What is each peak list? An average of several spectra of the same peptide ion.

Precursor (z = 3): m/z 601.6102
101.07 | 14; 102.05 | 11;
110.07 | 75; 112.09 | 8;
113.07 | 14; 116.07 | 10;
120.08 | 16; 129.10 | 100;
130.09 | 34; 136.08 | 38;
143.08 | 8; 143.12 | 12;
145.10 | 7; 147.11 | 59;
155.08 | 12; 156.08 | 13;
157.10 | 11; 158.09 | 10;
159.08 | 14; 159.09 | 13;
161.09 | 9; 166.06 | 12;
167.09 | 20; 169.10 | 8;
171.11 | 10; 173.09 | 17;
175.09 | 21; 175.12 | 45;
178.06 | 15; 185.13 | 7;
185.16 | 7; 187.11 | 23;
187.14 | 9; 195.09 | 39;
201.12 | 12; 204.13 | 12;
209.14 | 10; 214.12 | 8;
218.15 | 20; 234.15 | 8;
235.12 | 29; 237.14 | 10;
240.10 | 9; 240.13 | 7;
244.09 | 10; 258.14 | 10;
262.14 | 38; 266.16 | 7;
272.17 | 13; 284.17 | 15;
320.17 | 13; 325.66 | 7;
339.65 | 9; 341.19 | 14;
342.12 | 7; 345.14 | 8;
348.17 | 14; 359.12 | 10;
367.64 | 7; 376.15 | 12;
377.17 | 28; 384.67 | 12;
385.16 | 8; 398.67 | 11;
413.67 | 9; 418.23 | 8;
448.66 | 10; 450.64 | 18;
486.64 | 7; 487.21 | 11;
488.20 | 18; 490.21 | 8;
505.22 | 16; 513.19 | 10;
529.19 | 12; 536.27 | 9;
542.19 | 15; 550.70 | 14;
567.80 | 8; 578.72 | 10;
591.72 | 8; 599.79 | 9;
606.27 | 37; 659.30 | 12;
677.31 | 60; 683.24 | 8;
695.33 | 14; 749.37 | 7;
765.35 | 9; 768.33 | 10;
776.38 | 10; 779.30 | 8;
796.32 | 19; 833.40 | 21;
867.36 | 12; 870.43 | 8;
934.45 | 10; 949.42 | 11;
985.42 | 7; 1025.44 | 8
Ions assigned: 147.11: y1, 262.14: y2, 377.17: y3, 505.22: y4, 606.27: y5, 677.31: y6, 776.38: y7, 833.40: y8, 934.45: y9, 695.33: b6, 348.17: b6 2+, 129.10: y1-H2O, 130.09: y1-NH3, 487.21: y4-H2O, 488.20: y4-NH3, 659.30: y6-H2O, 339.65: b6-NH3 2+, 240.13: internal TGV-H2O, 258.14: internal TGV, 345.14: internal TQD, 359.12: internal QDD, 101.07: imm. Q, 110.07: imm. H
Sequence: ICHLNNCATGVATQDDK
ID confidence: secure, 99%
Modifications: none; Molecular formula: C72H119N23O27S2; Theoretical neutral mass: 1801.8087 Da; Intensity explained: 39%; Bonds covered: 10 of 16

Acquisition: The sample was obtained from Escherichia coli. Fragmentation used: HCD.